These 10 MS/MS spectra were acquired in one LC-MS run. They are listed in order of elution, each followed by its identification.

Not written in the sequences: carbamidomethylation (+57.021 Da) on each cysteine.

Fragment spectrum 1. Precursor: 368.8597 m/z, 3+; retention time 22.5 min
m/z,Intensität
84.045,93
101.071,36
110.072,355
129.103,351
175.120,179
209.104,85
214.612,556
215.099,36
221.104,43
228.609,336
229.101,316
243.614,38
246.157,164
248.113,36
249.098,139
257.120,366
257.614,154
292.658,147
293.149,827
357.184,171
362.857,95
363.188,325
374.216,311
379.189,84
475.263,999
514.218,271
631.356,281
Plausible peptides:
#1 QHAHGVTQAR	99%
Annotation:
* 84.045 = Imm-Q-NH3
* 101.071 = a1
* 110.072 = Imm-H
* 175.120 = y1
* 209.104 = internal-HA
* 228.609 = b4-H2O^2+
* 229.101 = b4-NH3^2+
* 246.157 = y2
* 248.113 = b2-H2O
* 249.098 = b2-NH3
* 257.120 = b5-H2O^2+
* 257.614 = b5-NH3^2+
* 362.857 = prec-H2O^3+
* 363.188 = prec-NH3^3+
* 374.216 = y3
* 475.263 = y4
* 514.218 = b5-NH3
* 631.356 = y6

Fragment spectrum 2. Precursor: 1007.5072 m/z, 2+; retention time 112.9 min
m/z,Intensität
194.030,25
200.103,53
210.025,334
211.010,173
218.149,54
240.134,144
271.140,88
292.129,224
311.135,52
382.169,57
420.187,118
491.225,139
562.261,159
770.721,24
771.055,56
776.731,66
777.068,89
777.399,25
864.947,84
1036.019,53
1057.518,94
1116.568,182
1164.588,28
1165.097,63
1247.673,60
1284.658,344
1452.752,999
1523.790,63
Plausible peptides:
#1 YQQAAPAPAPASMVAVQDAK	90%
Annotation:
* 200.103 = internal-QA
* 218.149 = y2
* 240.134 = internal-AAP
* 271.140 = internal-QAA
* 292.129 = b2
* 420.187 = b3
* 491.225 = b4
* 562.261 = b5
* 1116.568 = y11
* 1284.658 = y13
* 1452.752 = y15
* 1523.790 = y16

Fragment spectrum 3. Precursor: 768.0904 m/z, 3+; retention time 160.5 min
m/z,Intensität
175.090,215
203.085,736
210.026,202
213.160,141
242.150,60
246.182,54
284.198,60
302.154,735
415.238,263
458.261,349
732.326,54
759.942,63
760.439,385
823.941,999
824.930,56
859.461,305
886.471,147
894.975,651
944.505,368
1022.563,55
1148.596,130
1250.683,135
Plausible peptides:
#1 AMVLVAAPEGIEVVEKAHPDVK	90%
Annotation:
* 175.090 = a2
* 203.085 = b2
* 213.160 = internal-VL
* 242.150 = internal-VAA
* 246.182 = y2
* 284.198 = internal-LVA
* 302.154 = b3
* 415.238 = b4
* 458.261 = y4
* 823.941 = y15^2+
* 859.461 = y16^2+
* 886.471 = y17-NH3^2+
* 894.975 = y17^2+
* 944.505 = y18^2+
* 1022.563 = y9
* 1250.683 = y11

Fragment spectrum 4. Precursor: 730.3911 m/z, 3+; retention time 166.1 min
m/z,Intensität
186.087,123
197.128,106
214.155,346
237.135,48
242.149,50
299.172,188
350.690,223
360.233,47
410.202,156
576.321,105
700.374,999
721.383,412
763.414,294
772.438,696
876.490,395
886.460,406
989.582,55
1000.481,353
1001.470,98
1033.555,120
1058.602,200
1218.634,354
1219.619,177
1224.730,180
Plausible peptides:
#1 AGLHLGDVILSINGEPAGDGRK	90%
Annotation:
* 214.155 = a3
* 242.149 = b3
* 350.690 = y7^2+
* 360.233 = y3
* 700.374 = y7
* 763.414 = b8
* 876.490 = b9
* 989.582 = b10
* 1000.481 = y10
* 1058.602 = b11-H2O

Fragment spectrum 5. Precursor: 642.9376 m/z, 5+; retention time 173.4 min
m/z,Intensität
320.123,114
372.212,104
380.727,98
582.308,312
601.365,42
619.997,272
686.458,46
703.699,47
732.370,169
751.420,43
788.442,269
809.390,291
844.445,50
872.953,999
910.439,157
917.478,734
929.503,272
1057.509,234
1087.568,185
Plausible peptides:
#1 VRLTNGFEVSSYIGGEGHNLQEHSVVLIR	90%
Annotation:
* 582.308 = y16^3+
* 619.997 = y17^3+
* 686.458 = y6
* 732.370 = y20^3+
* 751.420 = y13^2+
* 788.442 = b7
* 844.445 = y15^2+
* 872.953 = y16^2+
* 917.478 = b8
* 929.503 = y17^2+
* 1057.509 = b20-NH3^2+

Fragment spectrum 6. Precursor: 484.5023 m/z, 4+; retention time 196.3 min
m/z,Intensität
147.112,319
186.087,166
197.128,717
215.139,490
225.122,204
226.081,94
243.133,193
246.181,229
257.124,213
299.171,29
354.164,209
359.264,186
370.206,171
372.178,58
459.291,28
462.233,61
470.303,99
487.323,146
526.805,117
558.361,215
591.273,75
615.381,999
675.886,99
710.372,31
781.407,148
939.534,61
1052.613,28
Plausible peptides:
#1 EIELKDAFENMGAQLVK	99%
Annotation:
* 147.112 = y1
* 215.139 = a2
* 225.122 = b2-H2O
* 243.133 = b2
* 246.181 = y2
* 257.124 = internal-GAQ
* 354.164 = b3-H2O
* 359.264 = y3
* 370.206 = internal-GAQL
* 372.178 = b3
* 462.233 = internal-KDAF
* 487.323 = y4
* 558.361 = y5
* 615.381 = y6
* 710.372 = b6-H2O
* 781.407 = b7-H2O

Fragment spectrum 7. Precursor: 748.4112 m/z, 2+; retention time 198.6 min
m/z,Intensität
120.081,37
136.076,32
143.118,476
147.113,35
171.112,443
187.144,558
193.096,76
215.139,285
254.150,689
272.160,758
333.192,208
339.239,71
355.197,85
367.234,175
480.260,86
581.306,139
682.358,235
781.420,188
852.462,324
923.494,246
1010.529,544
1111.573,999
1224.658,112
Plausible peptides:
#1 GITITSAAVTTFWK	99%
Annotation:
* 120.081 = Imm-F
* 143.118 = a2
* 147.113 = y1
* 171.112 = b2
* 187.144 = internal-IT-CO
* 215.139 = internal-IT
* 254.150 = b3-H2O
* 272.160 = b3
* 333.192 = y2
* 367.234 = b4-H2O
* 480.260 = y3
* 581.306 = y4
* 682.358 = y5
* 781.420 = y6
* 852.462 = y7
* 923.494 = y8
* 1010.529 = y9
* 1111.573 = y10
* 1224.658 = y11

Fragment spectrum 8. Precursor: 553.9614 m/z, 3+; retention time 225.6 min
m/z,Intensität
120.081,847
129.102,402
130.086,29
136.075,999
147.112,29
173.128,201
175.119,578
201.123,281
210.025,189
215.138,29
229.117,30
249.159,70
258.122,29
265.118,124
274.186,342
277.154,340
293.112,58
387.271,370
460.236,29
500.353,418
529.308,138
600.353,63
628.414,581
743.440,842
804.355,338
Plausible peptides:
#1 WAGSLSSDIDQLLVR	99%
Annotation:
* 173.128 = internal-SL-CO
* 175.119 = y1
* 201.123 = internal-SL
* 229.117 = internal-DI
* 258.122 = b2
* 274.186 = y2
* 387.271 = y3
* 500.353 = y4
* 628.414 = y5
* 743.440 = y6
* 804.355 = b8

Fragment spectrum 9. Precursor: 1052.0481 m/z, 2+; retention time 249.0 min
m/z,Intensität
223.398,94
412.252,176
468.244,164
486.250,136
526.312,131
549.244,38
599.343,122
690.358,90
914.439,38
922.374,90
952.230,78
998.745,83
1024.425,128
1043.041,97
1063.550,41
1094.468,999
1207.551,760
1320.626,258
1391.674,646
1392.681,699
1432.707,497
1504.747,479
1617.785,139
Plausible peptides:
#1 ELKDIIAILGMDELSEADK	90%
Annotation:
* 468.244 = b4-H2O
* 486.250 = b4
* 549.244 = y5
* 599.343 = b5
* 1043.041 = prec-H2O^2+
* 1094.468 = y10
* 1207.551 = y11
* 1320.626 = y12
* 1391.674 = y13
* 1392.681 = y13 13C
* 1504.747 = y14

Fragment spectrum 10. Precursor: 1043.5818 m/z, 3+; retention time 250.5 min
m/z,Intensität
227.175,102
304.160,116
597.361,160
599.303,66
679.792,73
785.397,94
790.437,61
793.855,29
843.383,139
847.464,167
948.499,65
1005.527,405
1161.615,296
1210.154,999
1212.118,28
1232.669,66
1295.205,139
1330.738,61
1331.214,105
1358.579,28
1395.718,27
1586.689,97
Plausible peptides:
#1 LLLEAGIPEGVLQLLPGRGETVGAGLVGDER	90%
Annotation:
* 227.175 = b2
* 304.160 = y2
* 597.361 = b6
* 785.397 = y16^2+
* 1161.615 = y23^2+
* 1210.154 = y24^2+
* 1295.205 = y26^2+
* 1330.738 = y27^2+

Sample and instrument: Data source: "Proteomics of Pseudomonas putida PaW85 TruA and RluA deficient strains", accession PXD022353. Organism(s): Pseudomonas putida KT2440. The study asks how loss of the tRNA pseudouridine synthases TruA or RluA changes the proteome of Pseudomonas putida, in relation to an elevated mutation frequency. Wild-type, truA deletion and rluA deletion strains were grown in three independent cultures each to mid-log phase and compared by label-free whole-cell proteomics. Experimental condition: strain: PaW85 (KT2440 isogenic); material: whole cells; genotype: truA deletion; medium: M9 glucose + casamino acids; time: mid-log phase. Protein digestion was performed with trypsin. Spectra were acquired on LTQ Orbitrap XL.